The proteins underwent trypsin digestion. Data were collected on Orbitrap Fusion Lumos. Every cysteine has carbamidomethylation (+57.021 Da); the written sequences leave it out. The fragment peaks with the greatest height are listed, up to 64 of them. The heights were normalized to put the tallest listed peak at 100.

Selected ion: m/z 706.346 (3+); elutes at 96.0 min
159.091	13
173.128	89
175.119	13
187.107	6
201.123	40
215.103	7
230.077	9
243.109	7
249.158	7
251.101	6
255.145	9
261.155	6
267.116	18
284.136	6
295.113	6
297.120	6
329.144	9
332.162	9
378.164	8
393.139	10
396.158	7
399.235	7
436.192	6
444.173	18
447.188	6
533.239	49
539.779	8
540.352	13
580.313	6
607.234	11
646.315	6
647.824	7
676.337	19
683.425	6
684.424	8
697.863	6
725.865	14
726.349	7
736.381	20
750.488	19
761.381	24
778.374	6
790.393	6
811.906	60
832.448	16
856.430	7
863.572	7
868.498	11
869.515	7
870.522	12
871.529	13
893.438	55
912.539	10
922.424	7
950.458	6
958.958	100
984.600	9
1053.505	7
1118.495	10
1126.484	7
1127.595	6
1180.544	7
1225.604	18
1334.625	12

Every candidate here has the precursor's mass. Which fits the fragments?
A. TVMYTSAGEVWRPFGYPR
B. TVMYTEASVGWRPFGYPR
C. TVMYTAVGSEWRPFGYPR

C, namely TVMYTAVGSEWRPFGYPR. Matched fragment ions of the b and y series: 9 for A, 9 for B and 12 for C.

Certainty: 99%
Matched peaks:
159.091,immonium W
173.128,a2+
175.119,y1+
201.123,b2+
255.145,y2-NH3+
332.162,b3+
396.158,int(MYT)
539.779,y8++
647.824,y10++
676.337,y11++
725.865,y12++
736.381,y6+
761.381,y13++
811.906,y14++
893.438,y15++
958.958,y16++
1334.625,y11-NH3+